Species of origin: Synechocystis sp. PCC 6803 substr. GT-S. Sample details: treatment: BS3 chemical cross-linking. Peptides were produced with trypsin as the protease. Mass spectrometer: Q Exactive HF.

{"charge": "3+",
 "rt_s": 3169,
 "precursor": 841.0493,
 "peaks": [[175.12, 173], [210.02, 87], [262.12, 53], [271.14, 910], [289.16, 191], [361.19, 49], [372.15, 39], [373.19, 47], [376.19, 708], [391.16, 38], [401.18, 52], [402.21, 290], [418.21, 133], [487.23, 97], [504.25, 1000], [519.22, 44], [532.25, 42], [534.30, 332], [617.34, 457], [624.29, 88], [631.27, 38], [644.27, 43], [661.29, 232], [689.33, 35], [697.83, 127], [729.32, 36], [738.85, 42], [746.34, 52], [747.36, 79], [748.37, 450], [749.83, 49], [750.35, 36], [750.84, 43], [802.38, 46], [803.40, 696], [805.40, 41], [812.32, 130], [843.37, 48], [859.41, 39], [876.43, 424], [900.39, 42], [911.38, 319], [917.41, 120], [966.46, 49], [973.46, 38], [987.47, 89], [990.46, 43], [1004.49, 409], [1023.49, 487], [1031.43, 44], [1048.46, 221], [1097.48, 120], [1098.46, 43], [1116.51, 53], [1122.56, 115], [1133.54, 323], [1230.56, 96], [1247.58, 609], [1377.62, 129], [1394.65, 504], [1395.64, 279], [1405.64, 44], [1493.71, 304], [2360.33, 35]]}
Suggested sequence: DHESSQQVWSSQVGYPGDPVYR
Confidence: very likely
Mods: none | Mass error: -1.8 ppm | Intensity explained: 24% | Bond coverage: 9 of 21 | Species: Synechocystis sp. | Neutral mass: 2520.126 Da | Residues whose order the peaks leave open: D1-Q7, S10-Q12, P16-D18, P19-Y21
Interpreted peaks:
803.40 → y7
1023.49 → y9
534.30 → y4
911.38 → b8
402.21 → y7^2+
175.12 → y1
812.32 → b7
1097.48 → b9
1122.56 → y10
749.83 → b13^2+
966.46 → y8
373.19 → int(VWS)
689.33 → y6-NH3